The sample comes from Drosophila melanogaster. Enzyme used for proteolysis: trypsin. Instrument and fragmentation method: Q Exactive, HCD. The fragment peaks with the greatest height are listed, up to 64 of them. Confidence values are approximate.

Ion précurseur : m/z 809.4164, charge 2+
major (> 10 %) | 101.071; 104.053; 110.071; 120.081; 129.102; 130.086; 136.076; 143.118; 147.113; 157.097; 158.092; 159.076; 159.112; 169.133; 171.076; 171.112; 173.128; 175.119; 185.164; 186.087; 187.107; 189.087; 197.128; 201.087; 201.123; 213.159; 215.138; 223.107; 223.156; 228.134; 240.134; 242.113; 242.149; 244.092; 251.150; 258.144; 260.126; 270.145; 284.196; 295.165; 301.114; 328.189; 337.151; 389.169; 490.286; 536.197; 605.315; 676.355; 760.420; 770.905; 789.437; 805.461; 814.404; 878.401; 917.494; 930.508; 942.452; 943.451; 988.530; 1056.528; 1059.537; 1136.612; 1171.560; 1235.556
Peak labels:
147.113 y1
490.286 y4
605.315 y5
676.355 y6
789.437 y7
917.494 y8
988.530 y9
189.087 b2
260.126 b3
389.169 b4
129.102 y1-H2O
130.086 y1-NH3
258.144 y2-H2O
171.076 b2-H2O
242.113 b3-H2O
101.071 immonium Q
Assignment: TSAELQAQLADLTEK
Chance of being right: 99%
Alternatives: -
Mods: none
Formula: C68H116N18O27
Calculated mass: 1616.8257 Da
Mass error: -4.6 ppm
Intensity explained: 23%
Bond coverage: 10 of 14
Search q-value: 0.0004
Source protein: Dynactin subunit 1 (DCTN1-p150, P13496)
Organism: Drosophila melanogaster
Neutral mass: 1616.818 Da